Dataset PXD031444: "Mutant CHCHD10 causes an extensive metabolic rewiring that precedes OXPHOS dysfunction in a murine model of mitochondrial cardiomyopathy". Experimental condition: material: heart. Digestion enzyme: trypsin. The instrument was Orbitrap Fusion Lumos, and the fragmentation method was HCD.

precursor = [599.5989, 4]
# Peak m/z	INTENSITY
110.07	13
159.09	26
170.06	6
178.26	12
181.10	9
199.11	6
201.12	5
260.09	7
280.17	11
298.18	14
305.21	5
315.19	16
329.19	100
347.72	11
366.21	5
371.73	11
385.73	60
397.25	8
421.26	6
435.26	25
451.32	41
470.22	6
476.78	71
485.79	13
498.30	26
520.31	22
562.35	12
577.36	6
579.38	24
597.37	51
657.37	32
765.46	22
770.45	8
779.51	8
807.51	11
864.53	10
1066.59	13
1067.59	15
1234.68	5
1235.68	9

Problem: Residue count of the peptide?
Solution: 19 amino acid residues.

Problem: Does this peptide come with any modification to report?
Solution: Reportable modification: yes; a TMTpro tag on K19.

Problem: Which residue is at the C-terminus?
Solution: Lysine, K.

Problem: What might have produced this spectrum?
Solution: LRLDVPISGDPAPTVVWQK[+304.2071]
Estimated confidence: 99%

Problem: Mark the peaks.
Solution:
597.37  b5
451.32  y1
657.37  b13-18^2
159.09  Imm-W
498.30  b4
579.38  y2
765.46  y3
1067.59  b10 13C
298.18  int PIS
1066.59  b10
562.35  y2-17
807.51  b7
347.72  b6^2
280.17  int PIS-18
864.53  y4
779.51  a7
397.25  int VPIS
260.09  int SGD
470.22  int PISGD
305.21  tag ion
1234.68  b12

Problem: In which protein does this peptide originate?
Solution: Myosin-binding protein C, cardiac-type (Mybpc3, O70468), residues 663 to 681.

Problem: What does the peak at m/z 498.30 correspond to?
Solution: The annotation at m/z 498.30 is b4, which stands for the first 4 residues (LRLD), charge 1+.